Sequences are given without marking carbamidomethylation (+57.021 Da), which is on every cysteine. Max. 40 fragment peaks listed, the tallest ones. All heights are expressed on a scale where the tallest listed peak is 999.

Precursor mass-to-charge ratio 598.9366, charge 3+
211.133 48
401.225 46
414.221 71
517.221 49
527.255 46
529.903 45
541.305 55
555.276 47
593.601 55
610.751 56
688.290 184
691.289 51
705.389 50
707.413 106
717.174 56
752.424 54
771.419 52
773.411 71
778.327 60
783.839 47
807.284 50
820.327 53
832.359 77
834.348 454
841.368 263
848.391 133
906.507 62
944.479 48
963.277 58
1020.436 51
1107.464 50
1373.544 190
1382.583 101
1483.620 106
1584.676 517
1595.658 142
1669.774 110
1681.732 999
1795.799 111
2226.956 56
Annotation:
y4: 527.255
y6: 834.348
y8: 1107.464
y10: 1382.583
y11: 1483.620
y12: 1584.676
y13: 1681.732
y13++: 841.368
b7: 848.391
y12-H2O++: 783.839
y13-H2O++: 832.359
Top candidate: LPTTFQCLFCNHEK, highly likely
Mods: only the fixed ones | Molecular formula: C79H119N21O23S2 | Error: -19.4 ppm | Matched intensity: 57% | Cleavages seen: 8 of 13 | Source protein: Transcription elongation factor 1 homolog (PDIGIT_LOCUS6366, A0A9W4UFF6) | Protein positions: 19-32 | Taxon: Periconia digitata

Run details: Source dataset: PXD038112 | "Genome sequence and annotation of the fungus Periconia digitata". The analysed material came from Periconia digitata. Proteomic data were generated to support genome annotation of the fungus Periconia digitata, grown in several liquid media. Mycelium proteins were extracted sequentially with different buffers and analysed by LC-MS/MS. The sample: strain: Y3 (CNCM I-4278); material: mycelium. Enzymatic digestion was performed using trypsin. Note that the instrument was timsTOF Pro.